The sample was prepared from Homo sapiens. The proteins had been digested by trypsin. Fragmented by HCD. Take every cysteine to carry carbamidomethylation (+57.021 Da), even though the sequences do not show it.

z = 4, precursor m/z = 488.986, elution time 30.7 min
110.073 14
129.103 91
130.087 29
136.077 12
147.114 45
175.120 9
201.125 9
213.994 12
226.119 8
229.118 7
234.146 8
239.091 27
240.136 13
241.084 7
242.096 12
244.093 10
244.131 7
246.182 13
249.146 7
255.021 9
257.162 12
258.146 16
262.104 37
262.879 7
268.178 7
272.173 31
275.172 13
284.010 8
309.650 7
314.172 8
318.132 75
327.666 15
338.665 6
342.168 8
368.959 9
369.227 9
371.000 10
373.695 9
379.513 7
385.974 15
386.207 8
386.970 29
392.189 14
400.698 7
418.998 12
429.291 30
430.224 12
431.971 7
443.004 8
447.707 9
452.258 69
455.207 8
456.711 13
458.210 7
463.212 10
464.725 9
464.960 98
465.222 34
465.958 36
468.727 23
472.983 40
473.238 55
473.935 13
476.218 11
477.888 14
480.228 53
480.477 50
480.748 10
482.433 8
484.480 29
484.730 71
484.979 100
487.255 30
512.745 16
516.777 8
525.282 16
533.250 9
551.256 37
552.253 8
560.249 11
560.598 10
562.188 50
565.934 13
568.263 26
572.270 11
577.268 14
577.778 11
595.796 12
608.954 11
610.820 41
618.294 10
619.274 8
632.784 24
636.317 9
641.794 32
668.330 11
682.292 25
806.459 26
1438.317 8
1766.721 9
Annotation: 129.10 -> y1-H2O, 130.09 -> y1-NH3, 147.11 -> y1, 257.16 -> y2-H2O, 258.15 -> y2-NH3, 268.18 -> b2-NH3, 275.17 -> y2, 327.67 -> b5-NH3 2+, 342.17 -> y8 3+, 386.21 -> y3-H2O, 392.19 -> b6-NH3 2+, 400.70 -> b6 2+, 456.71 -> b7-NH3 2+, 463.21 -> y7 2+, 465.22 -> b7 2+, 472.98 -> precursor-CH4SO 4+, 473.24 -> precursor-CH4SO 4+ iso1, 480.75 -> y8-CH4SO 2+, 484.48 -> precursor-H2O 4+, 484.73 -> precursor-NH3 4+, 484.98 -> precursor-NH3 4+ iso1, 487.26 -> y4-CH4SO, 512.75 -> y8 2+, 525.28 -> b4-NH3, 551.26 -> y4, 560.25 -> b13 3+, 568.26 -> y9-H2O 2+, 572.27 -> b9 2+, 577.27 -> y9 2+, 618.29 -> y5-CH4SO, 632.78 -> y10-H2O 2+, 636.32 -> b10 2+, 641.79 -> y10 2+, 682.29 -> y5
Interpretation: KRQEEEEVDKMM(ox)EQK (prob. 90%); alternatively KRQEEEEVDKM(ox)MEQK (prob. 5%)
Too few site-determining ions to place the modification firmly.
Modified residues: oxidation on M12 | Elemental formula: C78H133N23O31S2 | Theoretical neutral mass: 1951.8979 Da | Bond coverage: 9 of 14 | Source protein: G protein pathway suppressor 2 (GPS2, Q13227) | Location: 29-43 | Taxon: Homo sapiens | Neutral mass: 1951.915 Da